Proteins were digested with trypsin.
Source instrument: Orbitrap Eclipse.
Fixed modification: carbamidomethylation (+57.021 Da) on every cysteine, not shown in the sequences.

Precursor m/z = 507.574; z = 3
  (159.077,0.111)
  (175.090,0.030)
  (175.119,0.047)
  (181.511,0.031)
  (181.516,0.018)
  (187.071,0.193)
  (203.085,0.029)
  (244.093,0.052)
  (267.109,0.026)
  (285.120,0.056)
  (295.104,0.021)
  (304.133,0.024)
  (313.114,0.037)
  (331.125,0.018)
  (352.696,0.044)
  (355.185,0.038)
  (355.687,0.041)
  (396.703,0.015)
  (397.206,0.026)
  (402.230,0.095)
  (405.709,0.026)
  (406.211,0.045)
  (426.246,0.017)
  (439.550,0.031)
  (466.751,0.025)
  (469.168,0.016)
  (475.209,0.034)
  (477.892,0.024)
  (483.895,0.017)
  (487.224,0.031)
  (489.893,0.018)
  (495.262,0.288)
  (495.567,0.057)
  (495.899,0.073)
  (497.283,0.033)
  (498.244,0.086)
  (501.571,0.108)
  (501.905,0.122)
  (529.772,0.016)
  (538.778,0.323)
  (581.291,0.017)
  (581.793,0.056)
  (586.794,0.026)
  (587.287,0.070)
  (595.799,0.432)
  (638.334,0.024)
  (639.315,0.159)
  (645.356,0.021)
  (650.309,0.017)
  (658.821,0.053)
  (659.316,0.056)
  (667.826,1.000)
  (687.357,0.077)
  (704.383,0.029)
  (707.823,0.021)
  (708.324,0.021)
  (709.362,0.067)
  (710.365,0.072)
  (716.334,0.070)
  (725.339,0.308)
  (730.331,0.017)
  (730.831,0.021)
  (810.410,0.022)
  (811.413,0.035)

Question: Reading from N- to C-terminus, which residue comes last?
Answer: R (arginine).

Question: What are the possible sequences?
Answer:
1) ADGSNSGEVPFRER: secure

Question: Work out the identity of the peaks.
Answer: 667.826 = y12++, 595.799 = y10++, 538.778 = y9++, 725.339 = y13++, 495.262 = y8++, 187.071 = b2, 639.315 = y11++, 501.905 = precursor-H2O+++ M+1, 159.077 = a2, 501.571 = precursor-H2O+++, 402.230 = y6++, 687.357 = y5-NH3, 716.334 = y13-H2O++, 587.287 = y10-NH3++, 659.316 = y12-NH3++, 658.821 = y12-H2O++, 244.093 = b3, 175.119 = y1, 352.696 = y5++, 313.114 = b4-H2O, 704.383 = y5, 586.794 = y10-H2O++, 466.751 = y7++, 331.125 = b4, 483.895 = y13+++, 529.772 = y9-H2O++